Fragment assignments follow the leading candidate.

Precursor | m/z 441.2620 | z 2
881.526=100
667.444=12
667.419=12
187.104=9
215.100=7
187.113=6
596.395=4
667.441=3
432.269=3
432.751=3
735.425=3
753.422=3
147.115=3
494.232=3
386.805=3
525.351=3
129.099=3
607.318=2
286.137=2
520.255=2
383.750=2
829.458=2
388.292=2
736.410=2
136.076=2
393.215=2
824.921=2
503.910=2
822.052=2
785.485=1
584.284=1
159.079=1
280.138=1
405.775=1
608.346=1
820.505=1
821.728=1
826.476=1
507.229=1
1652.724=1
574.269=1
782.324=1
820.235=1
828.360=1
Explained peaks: 147.12 is y1, 388.29 is y3, 525.35 is y4, 596.40 is y5, 667.42 is y6, 383.75 is y7++, 215.10 is b2, 286.14 is b3, 494.23 is b5, 607.32 is b6, 735.43 is b7, 187.10 is a2, 432.75 is precursor-NH3++, 881.53 is precursor, 280.14 is int(AAH)
Candidates, best first:
1) DVAAHLKK, confident, 99%
PTMs: none; Elemental formula: C39H68N12O11; Calculated mass: 880.5131 Da; Bond coverage: 7 of 7; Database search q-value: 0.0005

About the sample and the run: Taxonomy: Opisthorchis viverrini. 15k EVs trypsin-shaved for surface peptides; sonicated to release cargo; pellet solubilised in Triton X-100/SDS for membrane proteins; SDS-PAGE in-gel digestion; Zip-Tip desalting; nanoLC C18 3-40% acetonitrile gradient; TripleTOF 6600 positive-mode IDA. The sample: material: extracellular vesicles pelleting at 15,000 g (microvesicles); extract: EV cargo (luminal) proteins. Protease used: trypsin. MS/MS acquired on TripleTOF 6600.